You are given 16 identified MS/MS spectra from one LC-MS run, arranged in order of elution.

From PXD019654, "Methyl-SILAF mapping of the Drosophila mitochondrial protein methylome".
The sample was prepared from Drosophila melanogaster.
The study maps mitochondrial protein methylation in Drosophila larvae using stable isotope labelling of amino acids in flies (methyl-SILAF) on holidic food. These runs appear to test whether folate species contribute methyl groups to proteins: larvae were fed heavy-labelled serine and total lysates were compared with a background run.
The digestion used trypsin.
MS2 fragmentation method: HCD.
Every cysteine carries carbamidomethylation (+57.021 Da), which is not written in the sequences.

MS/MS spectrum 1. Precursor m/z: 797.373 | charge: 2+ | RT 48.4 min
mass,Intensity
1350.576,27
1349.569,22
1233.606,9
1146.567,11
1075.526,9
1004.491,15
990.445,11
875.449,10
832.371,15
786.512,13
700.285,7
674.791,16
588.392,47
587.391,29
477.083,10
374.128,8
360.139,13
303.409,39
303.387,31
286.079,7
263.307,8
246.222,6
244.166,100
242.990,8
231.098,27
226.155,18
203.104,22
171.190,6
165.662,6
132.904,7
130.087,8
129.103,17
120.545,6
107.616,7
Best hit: TEESAAESVDSKDPK at M+1
Probability: 0.99
Intensity explained: 53%
From protein: LP03547p (Srlp, Q9VG69)
Residues the ladder does not order: T1-E2, S8-D13, P14-K15
Peak labels: {"y1-H2O": 129.103, "y1-NH3": 130.087, "a2": 203.104, "y2-H2O": 226.155, "b2": 231.098, "y2": 244.166, "b3": 360.139, "b7-H2O": 700.285, "y8": 875.449, "y9": 1004.491, "y10": 1075.526, "y11": 1146.567, "y12": 1233.606, "b13": 1349.569, "b13 iso1": 1350.576}

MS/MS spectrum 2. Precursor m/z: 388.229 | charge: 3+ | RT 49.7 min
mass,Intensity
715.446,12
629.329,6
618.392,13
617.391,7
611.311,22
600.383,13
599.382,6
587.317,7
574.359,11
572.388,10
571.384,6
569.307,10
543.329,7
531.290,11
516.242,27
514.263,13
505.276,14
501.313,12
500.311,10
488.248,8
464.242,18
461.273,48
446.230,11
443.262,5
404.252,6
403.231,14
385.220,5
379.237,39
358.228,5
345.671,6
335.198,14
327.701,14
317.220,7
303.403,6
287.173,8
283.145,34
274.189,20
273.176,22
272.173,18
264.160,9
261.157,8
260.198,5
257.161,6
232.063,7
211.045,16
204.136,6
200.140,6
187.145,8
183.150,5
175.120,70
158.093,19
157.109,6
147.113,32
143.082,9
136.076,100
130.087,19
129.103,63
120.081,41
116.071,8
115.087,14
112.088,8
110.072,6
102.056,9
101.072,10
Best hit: AKQTGTLGSGIK at M+2
Probability: 0.99
Intensity explained: 23%
Residues the ladder does not order: A1-K2, Q3-T6
Peak labels: {"imm Q": 101.072, "y1-H2O": 129.103, "y1-NH3": 130.087, "y1": 147.113, "b2": 200.140, "y2": 260.198, "y3": 317.220, "y4": 404.252, "y5-H2O": 443.262, "y5": 461.273, "b6-H2O": 569.307, "y6": 574.359, "b6": 587.317}

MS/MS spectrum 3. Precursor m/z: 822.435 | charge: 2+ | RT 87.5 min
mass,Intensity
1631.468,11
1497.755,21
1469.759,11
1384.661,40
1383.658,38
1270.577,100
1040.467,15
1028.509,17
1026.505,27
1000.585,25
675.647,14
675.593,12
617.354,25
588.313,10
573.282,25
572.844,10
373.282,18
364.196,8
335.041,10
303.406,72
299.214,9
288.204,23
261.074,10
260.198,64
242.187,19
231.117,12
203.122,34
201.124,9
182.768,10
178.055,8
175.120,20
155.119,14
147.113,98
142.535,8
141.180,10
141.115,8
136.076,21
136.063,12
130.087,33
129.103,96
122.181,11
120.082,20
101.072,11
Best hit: VMGERPIQDEDILK at M+1
Probability: 0.90
Intensity explained: 60%
From protein: Fat-body protein 1 (Fbp1, Q04691)
Residues the ladder does not order: V1-M2, G3-R5, P6-D9, E10-D11
Peak labels: {"imm Q": 101.072, "y1-H2O": 129.103, "y1-NH3": 130.087, "y1": 147.113, "a2": 203.122, "b2": 231.117, "y2-H2O": 242.187, "y2": 260.198, "y3": 373.282, "b5": 573.282, "y5": 617.354, "b9": 1026.505, "b11": 1270.577, "b12": 1383.658, "b12 iso1": 1384.661}

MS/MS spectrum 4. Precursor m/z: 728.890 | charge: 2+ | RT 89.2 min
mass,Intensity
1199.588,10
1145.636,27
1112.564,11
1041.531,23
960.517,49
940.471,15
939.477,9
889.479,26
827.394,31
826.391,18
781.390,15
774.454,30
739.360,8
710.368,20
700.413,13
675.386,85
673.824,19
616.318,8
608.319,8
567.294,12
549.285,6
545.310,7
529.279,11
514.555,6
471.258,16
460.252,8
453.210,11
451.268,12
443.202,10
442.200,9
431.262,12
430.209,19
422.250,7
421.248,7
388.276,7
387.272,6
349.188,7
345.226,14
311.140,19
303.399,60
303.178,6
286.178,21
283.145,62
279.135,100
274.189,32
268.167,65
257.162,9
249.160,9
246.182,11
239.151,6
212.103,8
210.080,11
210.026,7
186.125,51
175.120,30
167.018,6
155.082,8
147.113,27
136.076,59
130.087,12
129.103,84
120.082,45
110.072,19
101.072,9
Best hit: FYGKADVPFGQVK at M+1
Probability: 0.99
Intensity explained: 46%
Residues the ladder does not order: F1-Y2, G3-K4, P8-F9, G10-Q11
Peak labels: {"imm Q": 101.072, "imm F": 120.082, "y1-H2O": 129.103, "y1-NH3": 130.087, "imm Y": 136.076, "y1": 147.113, "y2": 246.182, "internal GKA": 257.162, "a2": 283.145, "b2": 311.140, "internal YGK": 349.188, "internal PFGQ": 430.209, "y4": 431.262, "internal PFGQV": 529.279, "b5-H2O": 549.285, "b5": 567.294, "y6": 675.386, "y7": 774.454, "b7": 781.390, "y8": 889.479, "y9": 960.517, "y11": 1145.636}

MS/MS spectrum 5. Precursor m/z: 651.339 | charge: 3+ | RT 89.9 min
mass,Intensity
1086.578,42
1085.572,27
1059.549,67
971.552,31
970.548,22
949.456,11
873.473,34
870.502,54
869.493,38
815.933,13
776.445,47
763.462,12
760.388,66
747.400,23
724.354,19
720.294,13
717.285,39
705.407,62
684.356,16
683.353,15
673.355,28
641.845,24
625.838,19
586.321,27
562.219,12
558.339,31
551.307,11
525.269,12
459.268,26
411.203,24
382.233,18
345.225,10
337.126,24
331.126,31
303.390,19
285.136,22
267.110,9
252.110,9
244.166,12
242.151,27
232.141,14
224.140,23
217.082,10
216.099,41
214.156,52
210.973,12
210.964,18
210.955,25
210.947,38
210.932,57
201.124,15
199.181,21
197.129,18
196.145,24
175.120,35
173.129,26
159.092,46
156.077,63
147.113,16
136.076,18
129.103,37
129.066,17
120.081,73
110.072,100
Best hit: ATFHKDCVIDLVGYRR at M+2
Probability: 0.90
Intensity explained: 18%
From protein: 2-oxoglutarate dehydrogenase, mitochondrial (Ogdh1, A8JNU6)
Residues the ladder does not order: A1-F3, C7-D10, L11-V12, G13-R15
Peak labels: {"imm H": 110.072, "imm F": 120.081, "imm Y": 136.076, "y1": 175.120, "y6^2+": 382.233, "y4": 551.307, "y10^2+": 625.838, "y11^2+": 683.353, "y12^2+": 747.400, "y6": 763.462, "y13^2+": 815.933}

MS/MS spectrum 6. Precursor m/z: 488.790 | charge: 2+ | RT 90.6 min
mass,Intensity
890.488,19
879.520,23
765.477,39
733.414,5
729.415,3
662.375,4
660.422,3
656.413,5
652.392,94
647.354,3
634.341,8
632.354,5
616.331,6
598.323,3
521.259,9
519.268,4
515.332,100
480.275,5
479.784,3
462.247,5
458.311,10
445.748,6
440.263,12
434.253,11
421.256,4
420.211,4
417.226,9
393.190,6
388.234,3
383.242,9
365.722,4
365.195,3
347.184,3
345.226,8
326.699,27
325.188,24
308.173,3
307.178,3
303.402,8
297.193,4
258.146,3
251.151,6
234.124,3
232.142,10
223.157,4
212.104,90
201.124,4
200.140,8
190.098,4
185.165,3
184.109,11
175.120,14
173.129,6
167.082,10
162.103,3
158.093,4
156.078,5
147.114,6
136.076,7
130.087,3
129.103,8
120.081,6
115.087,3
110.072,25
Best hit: PNLHGLIGR
Probability: 0.99
Intensity explained: 75%
From protein: Cytochrome c-2 (Cyt-c-p, P84029)
Residues the ladder does not order: none
Peak labels: {"imm H": 110.072, "y1-NH3": 158.093, "y1": 175.120, "a2": 184.109, "b2": 212.104, "internal LH-CO": 223.157, "y2": 232.142, "internal LH": 251.151, "a3": 297.193, "b3-H2O": 307.178, "internal LHG": 308.173, "b3": 325.188, "y6^2+": 326.699, "y3": 345.226, "internal NLH": 365.195, "y7^2+": 383.242, "internal LHGL": 421.256, "a4": 434.253, "y8^2+": 440.263, "y4": 458.311, "b4": 462.247, "precursor-H2O^2+": 479.784, "precursor-NH3^2+": 480.275, "y5": 515.332, "b5": 519.268, "b6": 632.354, "y6": 652.392, "y7": 765.477, "y8": 879.520}

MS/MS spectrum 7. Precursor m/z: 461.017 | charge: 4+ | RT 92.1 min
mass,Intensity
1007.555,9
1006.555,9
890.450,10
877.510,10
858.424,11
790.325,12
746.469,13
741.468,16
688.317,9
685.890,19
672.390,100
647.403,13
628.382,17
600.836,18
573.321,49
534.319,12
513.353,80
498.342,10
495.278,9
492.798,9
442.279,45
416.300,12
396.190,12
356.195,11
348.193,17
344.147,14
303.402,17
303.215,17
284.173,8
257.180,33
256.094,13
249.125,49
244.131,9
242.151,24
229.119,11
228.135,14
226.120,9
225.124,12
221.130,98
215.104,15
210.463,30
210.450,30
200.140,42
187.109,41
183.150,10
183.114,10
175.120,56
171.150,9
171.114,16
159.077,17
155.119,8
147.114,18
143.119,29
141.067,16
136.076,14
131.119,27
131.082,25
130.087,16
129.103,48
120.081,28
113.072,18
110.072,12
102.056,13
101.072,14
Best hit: LQNLGLSEDKLDPIKR at M+2
Probability: 0.99
Intensity explained: 28%
From protein: Cysteine--tRNA ligase (CysRS-m, Q7K3P0)
Residues the ladder does not order: L1-Q2, G5-L6, S7-E8, D9-K10
Peak labels: {"imm Q": 101.072, "imm E": 102.056, "y1": 175.120, "y3-NH3^2+": 200.140, "b2-NH3": 225.124, "b2": 242.151, "y4^2+": 257.180, "y2": 303.215, "b3": 356.195, "y3": 416.300, "y8^2+": 492.798, "y4": 513.353, "y10^2+": 600.836, "y5": 628.382, "y12^2+": 685.890, "y6": 741.468}

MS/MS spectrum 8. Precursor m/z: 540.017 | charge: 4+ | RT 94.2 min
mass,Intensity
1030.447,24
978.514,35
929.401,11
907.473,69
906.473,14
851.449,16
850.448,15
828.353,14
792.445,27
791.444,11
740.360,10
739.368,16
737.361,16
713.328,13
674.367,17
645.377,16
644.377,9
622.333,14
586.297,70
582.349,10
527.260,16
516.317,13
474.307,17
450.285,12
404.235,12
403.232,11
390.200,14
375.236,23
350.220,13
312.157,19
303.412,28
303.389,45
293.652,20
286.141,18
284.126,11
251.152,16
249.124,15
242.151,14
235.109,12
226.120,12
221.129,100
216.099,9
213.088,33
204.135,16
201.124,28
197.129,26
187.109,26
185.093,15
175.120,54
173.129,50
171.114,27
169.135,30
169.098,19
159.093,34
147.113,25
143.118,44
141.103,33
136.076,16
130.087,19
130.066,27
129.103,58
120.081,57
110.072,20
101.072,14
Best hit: APDVLDKWTVTTDADHGEGK at M+2
Probability: 0.99
Intensity explained: 29%
From protein: Complex I intermediate-associated protein 30, mitochondrial (NdufAF1, Q9VAI1)
Residues the ladder does not order: A1-P2, V4-V10, A14-D15, G17-E18
Peak labels: {"imm H": 110.072, "y1-H2O": 129.103, "y1-NH3": 130.087, "a2": 141.103, "y1": 147.113, "imm W": 159.093, "b2": 169.098, "y2-NH3": 187.109, "y2": 204.135, "b3": 284.126, "internal PDV": 312.157, "y4": 390.200, "y5": 527.260, "y7": 713.328, "y8": 828.353, "b8-H2O": 907.473, "y9": 929.401, "y10": 1030.447}

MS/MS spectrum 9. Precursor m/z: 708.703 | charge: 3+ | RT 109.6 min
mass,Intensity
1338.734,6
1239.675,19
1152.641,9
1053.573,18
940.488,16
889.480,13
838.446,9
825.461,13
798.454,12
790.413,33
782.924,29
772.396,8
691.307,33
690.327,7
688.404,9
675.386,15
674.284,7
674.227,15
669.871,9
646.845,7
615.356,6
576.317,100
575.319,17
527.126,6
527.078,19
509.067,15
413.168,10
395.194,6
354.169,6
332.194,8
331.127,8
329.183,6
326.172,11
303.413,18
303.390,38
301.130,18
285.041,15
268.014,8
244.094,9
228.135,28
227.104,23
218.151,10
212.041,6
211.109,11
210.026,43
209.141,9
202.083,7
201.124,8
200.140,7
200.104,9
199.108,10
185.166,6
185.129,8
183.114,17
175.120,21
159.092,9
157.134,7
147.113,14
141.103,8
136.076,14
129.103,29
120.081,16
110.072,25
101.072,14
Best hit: INSDQPEVSVLDHITQQAK at M+2
Probability: 0.99
Intensity explained: 34%
From protein: Acyl-coenzyme A oxidase (Dmel\CG4586, Q9W3U0)
Residues the ladder does not order: I1-N2, S3-Q5, P6-E7, T15-Q17
Peak labels: {"imm Q": 101.072, "imm H": 110.072, "y1-H2O": 129.103, "y1": 147.113, "a2": 200.140, "y2-NH3": 201.124, "b2-NH3": 211.109, "y2": 218.151, "b2": 228.135, "internal PEV": 326.172, "y3-NH3": 329.183, "internal SDQ": 331.127, "b4-NH3": 413.168, "y5": 575.319, "y12^2+": 669.871, "y6": 688.404, "y14^2+": 782.924, "y7": 825.461, "y15-NH3^2+": 838.446, "y8": 940.488, "y9": 1053.573, "y10": 1152.641, "y11": 1239.675, "y12": 1338.734}

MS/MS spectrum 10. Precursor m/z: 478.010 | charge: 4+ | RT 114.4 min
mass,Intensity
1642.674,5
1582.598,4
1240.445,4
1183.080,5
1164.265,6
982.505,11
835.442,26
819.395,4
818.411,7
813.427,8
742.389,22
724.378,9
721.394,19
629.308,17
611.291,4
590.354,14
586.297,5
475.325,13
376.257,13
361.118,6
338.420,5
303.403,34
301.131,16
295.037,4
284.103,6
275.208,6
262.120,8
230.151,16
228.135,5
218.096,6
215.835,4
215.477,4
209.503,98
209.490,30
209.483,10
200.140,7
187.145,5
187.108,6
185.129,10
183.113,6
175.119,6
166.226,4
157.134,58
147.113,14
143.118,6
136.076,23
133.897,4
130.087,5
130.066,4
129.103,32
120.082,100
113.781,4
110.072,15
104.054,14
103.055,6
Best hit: AIYHTLNLFNMDVTKK at M+1
Probability: 0.99
Intensity explained: 58%
From protein: V-type proton ATPase subunit a (Vha100-2, Q9VE75)
Residues the ladder does not order: A1-I2, Y3-T5, L6-N7
Peak labels: {"imm M": 104.054, "imm H": 110.072, "imm F": 120.082, "y1-H2O": 129.103, "y1-NH3": 130.087, "imm Y": 136.076, "y1": 147.113, "a2": 157.134, "b2": 185.129, "internal LN-CO": 200.140, "internal LN": 228.135, "internal TK": 230.151, "internal FN": 262.120, "y2": 275.208, "internal YH": 301.131, "internal NMD": 361.118, "y3": 376.257, "y4": 475.325, "b5": 586.297, "y5": 590.354, "y6": 721.394, "b7": 813.427, "y7-NH3": 818.411, "y7": 835.442, "y8": 982.505}

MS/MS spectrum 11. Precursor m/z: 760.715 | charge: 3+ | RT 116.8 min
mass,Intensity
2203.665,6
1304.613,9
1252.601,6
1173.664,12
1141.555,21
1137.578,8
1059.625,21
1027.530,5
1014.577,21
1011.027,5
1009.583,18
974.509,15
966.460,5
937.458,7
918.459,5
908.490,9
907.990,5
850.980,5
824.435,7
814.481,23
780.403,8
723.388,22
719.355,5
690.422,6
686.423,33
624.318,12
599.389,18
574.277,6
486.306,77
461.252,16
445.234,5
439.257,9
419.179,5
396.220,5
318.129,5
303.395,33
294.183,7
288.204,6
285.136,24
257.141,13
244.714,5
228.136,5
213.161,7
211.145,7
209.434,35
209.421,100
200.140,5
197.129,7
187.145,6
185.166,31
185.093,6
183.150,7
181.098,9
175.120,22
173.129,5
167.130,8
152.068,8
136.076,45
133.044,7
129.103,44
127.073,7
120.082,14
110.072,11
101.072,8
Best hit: HFPLEVTTTDYCQSLPTIR at M+2
Probability: 0.99
Intensity explained: 46%
From protein: LD06441p (mRpS35, Q9VZX6)
Residues the ladder does not order: H1-F2, P3-E5, P16-T17
Peak labels: {"imm Q": 101.072, "imm H": 110.072, "imm F": 120.082, "imm C(cam)": 133.044, "imm Y": 136.076, "y1": 175.120, "internal PL-CO": 183.150, "internal PL": 211.145, "a2": 257.141, "b2": 285.136, "y2": 288.204, "internal TTD": 318.129, "internal TTTD": 419.179, "internal PLEV": 439.257, "y4": 486.306, "y5": 599.389, "b5": 624.318, "y6": 686.423, "b6": 723.388, "y7": 814.481, "b7": 824.435, "y8": 974.509, "y9": 1137.578, "b10": 1141.555, "y10": 1252.601, "b11": 1304.613}

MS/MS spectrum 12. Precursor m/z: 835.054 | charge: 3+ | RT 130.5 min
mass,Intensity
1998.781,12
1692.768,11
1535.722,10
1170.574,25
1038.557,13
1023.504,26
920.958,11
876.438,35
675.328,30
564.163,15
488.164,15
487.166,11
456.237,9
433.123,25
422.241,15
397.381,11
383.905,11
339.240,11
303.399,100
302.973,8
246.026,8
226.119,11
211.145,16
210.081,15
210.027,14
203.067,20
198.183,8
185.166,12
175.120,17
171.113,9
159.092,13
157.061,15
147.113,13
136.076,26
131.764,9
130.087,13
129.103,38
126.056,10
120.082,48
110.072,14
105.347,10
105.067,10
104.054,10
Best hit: SDDDMVSDEPIKFFGSQAATWR at M+1
Probability: 0.90
Intensity explained: 32%
Residues the ladder does not order: S1-D2, V6-K12, G15-W21
Peak labels: {"imm M": 104.054, "imm F": 120.082, "imm W": 159.092, "y1": 175.120, "b2": 203.067, "internal PIK": 339.240, "b4": 433.123, "b5": 564.163, "y8": 876.438, "y9": 1023.504, "y10": 1170.574}

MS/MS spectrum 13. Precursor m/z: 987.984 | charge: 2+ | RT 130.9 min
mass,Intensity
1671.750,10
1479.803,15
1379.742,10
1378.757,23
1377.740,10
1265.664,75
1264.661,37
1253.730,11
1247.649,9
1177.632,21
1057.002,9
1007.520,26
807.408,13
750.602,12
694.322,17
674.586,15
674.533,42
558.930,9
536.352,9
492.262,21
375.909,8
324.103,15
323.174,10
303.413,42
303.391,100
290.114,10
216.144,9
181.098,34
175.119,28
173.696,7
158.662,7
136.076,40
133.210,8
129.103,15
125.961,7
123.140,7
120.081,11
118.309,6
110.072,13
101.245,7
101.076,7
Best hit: YCGNTISGISLLSDSVMR at M+2
Probability: 0.95
Intensity explained: 40%
From protein: IP06473p (Dmel\CG14130, Q9VTP1)
Residues the ladder does not order: Y1-C2, G3-T5, G8-I9, S10-L11, S13-D14, S15-M17
Peak labels: {"imm Y": 136.076, "y1": 175.119, "b2": 324.103, "y4": 492.262, "y6": 694.322, "y7": 807.408, "y9": 1007.520, "y11": 1177.632, "y12-NH3": 1247.649, "y12": 1264.661, "y12 iso1": 1265.664, "y13": 1377.740}

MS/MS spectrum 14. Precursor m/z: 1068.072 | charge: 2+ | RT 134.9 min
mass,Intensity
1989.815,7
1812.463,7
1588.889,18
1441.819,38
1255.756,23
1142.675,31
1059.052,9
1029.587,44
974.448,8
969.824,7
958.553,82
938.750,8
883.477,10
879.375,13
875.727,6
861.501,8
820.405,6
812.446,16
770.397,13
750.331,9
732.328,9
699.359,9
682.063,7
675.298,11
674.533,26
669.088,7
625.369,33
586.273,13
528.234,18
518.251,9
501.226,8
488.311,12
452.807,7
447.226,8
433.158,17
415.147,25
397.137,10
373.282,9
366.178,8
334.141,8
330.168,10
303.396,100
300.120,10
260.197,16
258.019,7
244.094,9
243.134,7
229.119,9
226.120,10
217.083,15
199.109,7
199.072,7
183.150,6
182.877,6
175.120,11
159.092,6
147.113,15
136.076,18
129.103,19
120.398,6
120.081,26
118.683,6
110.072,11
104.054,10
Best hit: ESTDLFGELLAPHVHDIIK at M+1
Probability: 0.99
Intensity explained: 63%
Residues the ladder does not order: E1-S2, T3-D4, H13-V14
Peak labels: {"imm H": 110.072, "imm F": 120.081, "y1-H2O": 129.103, "y1": 147.113, "b2-H2O": 199.072, "b2": 217.083, "internal DL": 229.119, "internal EL": 243.134, "y2": 260.197, "b3-H2O": 300.120, "internal TDL": 330.168, "internal FGE": 334.141, "internal HDI": 366.178, "y3": 373.282, "b4-H2O": 415.147, "b4": 433.158, "internal LFGE": 447.226, "y4": 488.311, "b5-H2O": 528.234, "internal PHVHD": 586.273, "y5": 625.369, "b6-H2O": 675.298, "internal PHVHDI": 699.359, "b7-H2O": 732.328, "b7": 750.331, "y7": 861.501, "b8": 879.375, "y8": 958.553, "b9-H2O": 974.448, "y9": 1029.587, "precursor-NH3^2+": 1059.052, "y10": 1142.675, "y11": 1255.756, "y13": 1441.819, "y14": 1588.889}

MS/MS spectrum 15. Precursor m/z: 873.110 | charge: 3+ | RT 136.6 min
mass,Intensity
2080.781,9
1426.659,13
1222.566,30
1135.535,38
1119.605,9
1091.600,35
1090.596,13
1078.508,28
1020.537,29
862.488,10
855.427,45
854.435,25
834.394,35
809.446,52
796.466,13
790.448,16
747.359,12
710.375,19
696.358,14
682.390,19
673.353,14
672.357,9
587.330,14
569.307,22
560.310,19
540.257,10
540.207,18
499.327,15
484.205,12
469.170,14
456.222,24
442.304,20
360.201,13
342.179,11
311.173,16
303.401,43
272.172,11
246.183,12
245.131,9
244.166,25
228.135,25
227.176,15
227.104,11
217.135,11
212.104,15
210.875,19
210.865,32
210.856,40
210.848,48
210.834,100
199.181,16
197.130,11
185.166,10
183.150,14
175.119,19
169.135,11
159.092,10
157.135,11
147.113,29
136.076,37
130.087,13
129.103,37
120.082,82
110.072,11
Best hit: VPEEQLLPNVAGFSGPFSCLNNAR at M+1
Probability: 0.99
Intensity explained: 35%
From protein: glutaryl-CoA dehydrogenase (ETF) (152078_at, Q9VMC6)
Residues the ladder does not order: V1-P2, E3-L6, P8-N9, G12-F13, P16-F17, L20-N21, N22-A23
Peak labels: {"imm F": 120.082, "a2": 169.135, "y1": 175.119, "b2": 197.130, "internal VAG": 228.135, "internal PNV": 311.173, "internal LNN": 342.179, "y3": 360.201, "internal PEEQ": 484.205, "y5": 587.330, "b6": 696.358, "internal PEEQLL": 710.375, "y6": 747.359, "b7": 809.446, "y7": 834.394, "b9": 1020.537, "y9": 1078.508, "b10": 1119.605, "y10": 1135.535, "y11": 1222.566, "y13": 1426.659}

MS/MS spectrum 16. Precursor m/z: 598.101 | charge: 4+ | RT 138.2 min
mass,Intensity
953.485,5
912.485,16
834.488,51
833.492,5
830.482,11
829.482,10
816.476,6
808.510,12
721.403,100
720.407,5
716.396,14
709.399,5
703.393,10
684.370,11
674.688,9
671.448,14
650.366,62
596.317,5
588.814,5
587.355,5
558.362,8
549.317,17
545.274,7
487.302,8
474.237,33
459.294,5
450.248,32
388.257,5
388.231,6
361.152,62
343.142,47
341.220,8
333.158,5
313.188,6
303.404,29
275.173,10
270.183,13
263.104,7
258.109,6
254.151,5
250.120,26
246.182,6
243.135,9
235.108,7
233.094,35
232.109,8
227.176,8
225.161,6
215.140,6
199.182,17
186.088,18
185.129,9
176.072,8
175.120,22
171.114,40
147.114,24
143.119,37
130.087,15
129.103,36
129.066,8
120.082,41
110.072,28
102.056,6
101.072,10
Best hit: ILARDDLDKAADLAVHLAQIVK at M+1
Probability: 0.90
Intensity explained: 32%
From protein: Succinate--CoA ligase [ADP-forming] subunit beta, mitochondrial (ScsbetaA, Q95U38)
Residues the ladder does not order: A3-D6, L7-D8, K9-V15, A18-I20
Peak labels: {"imm Q": 101.072, "imm H": 110.072, "y1-H2O": 129.103, "y1-NH3": 130.087, "y1": 147.114, "a2": 199.182, "b2": 227.176, "y2": 246.182, "internal AAD": 258.109, "internal LAQ": 313.188, "internal QIV": 341.220, "internal HLAQ": 450.248, "y5": 558.362, "y6": 671.448, "b6": 684.370, "y20^3+": 721.403, "y7": 808.510, "b8": 912.485}